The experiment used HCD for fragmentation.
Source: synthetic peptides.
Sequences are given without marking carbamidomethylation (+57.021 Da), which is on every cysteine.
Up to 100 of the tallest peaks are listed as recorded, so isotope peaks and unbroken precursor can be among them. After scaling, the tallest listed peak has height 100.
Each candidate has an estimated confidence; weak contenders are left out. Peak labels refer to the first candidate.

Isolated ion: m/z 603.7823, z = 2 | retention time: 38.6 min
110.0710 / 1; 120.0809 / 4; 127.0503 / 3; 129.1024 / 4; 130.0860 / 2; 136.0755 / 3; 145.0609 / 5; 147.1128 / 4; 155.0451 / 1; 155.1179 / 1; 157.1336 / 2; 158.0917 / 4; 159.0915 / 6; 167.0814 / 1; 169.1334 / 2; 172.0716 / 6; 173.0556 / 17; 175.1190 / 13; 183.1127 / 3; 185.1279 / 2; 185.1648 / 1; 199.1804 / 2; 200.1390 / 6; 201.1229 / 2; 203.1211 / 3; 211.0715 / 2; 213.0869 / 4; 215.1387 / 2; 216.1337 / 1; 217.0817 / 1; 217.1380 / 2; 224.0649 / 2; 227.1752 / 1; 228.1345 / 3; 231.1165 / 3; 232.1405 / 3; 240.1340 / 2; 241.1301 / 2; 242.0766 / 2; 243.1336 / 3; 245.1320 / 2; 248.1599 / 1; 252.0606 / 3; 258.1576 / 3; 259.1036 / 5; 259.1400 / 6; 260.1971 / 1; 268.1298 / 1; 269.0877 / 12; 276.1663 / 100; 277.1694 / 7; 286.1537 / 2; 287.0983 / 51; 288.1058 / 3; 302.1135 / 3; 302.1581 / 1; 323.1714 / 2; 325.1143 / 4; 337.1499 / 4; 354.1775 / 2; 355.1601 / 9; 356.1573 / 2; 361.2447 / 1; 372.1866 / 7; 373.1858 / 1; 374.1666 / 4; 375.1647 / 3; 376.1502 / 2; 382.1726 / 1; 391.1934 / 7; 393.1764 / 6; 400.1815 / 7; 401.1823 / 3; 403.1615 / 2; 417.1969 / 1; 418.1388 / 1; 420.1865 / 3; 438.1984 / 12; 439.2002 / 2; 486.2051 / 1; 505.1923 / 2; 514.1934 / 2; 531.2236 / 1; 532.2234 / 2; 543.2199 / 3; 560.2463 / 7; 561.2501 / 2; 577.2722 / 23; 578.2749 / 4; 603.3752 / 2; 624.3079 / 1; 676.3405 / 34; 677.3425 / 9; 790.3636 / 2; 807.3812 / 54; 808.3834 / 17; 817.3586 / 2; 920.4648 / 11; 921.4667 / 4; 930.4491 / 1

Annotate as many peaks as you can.
175.1190  y1 +R
276.1663  y2 +T
391.1934  y3 +D
577.2722  y4 +W
676.3405  y5 +V
807.3812  y6 +M
920.4648  y7 +I
173.0556  b2 +DG
287.0983  b3 +N
400.1815  b4 +I
531.2236  b5 +M
158.0917  y1-NH3
258.1576  y2-H2O
259.1400  y2-NH3
373.1858  y3-H2O
374.1666  y3-NH3
560.2463  y4-NH3
155.0451  b2-H2O
269.0877  b3-H2O
382.1726  b4-H2O
514.1934  b5-NH3
145.0609  a2
259.1036  a3
372.1866  a4
172.0716  internal GN
200.1390  internal NI-CO
203.1211  internal MV-CO
217.0817  internal DT
217.1380  internal IM-CO
228.1345  internal NI
231.1165  internal MV
245.1320  internal IM
286.1537  internal VW
302.1135  internal WD
401.1823  internal VWD
403.1615  internal WDT
417.1969  internal MVW
532.2234  internal MVWD
159.0915  imm W
277.1694  y2 isotope
561.2501  y4-NH3 isotope
578.2749  y4 isotope
677.3425  y5 isotope
808.3834  y6 isotope
921.4667  y7 isotope

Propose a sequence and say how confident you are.
* DGNIMVWDTR (99%)

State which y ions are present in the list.
y1, y2, y3, y4, y5, y6 and y7.

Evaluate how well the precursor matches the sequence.
The m/z should be 603.7822 in theory, so the error is +0.1 ppm.

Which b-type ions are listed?
b2, b3, b4 and b5.